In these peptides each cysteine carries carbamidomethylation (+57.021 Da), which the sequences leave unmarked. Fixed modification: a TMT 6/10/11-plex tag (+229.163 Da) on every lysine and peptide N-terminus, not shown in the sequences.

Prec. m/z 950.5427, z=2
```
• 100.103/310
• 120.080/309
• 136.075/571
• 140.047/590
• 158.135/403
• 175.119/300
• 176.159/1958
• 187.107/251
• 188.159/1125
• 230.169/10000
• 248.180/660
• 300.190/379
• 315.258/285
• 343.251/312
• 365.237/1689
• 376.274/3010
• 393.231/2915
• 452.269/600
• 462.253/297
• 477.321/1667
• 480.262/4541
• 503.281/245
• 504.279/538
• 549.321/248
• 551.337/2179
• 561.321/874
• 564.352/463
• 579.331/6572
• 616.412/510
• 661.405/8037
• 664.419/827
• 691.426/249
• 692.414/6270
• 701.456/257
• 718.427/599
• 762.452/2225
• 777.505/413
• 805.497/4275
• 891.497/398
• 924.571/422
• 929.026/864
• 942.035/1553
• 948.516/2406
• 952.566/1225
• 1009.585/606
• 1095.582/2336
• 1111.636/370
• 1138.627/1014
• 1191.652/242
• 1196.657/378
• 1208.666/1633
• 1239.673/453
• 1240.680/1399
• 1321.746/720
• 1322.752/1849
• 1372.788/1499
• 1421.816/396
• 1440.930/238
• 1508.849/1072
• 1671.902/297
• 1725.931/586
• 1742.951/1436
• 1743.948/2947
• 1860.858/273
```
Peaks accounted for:
Imm-F 120.08
Imm-Y 136.08
internal SV 187.11
whole tag 230.17
internal SVI 300.19
a1 365.24
y1 376.27
b1 393.23
a2 452.27
b2-H2O 462.25
y2 477.32
b2 480.26
a3 551.34
b3-H2O 561.32
y3 564.35
b3 579.33
y4 661.41
a4 664.42
b4 692.41
y5 762.45
a5 777.51
b5 805.50
y6 891.50
a6 924.57
prec-NH3^2 942.04
y7 948.52
b6 952.57
b7 1009.59
y8 1095.58
b8 1138.63
y9 1208.67
b9 1239.67
y10 1321.75
Candidate peptides:
* YSVILFGETPSTK: very high, 99%
Modified residues: only the fixed ones
Formula: C83[13C]8H144N16[15N]2O25
Calculated mass: 1899.0759 Da
Backbone bonds with an ion: 12 of 12
Organism: Nematostella vectensis
Order not shown by the fragments: none

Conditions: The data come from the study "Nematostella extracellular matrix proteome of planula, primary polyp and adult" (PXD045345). The material is from Nematostella vectensis. Recorded for this sample: material: decellularized mesoglea (extracellular matrix). Proteins were digested with trypsin. Which instrument? Q Exactive.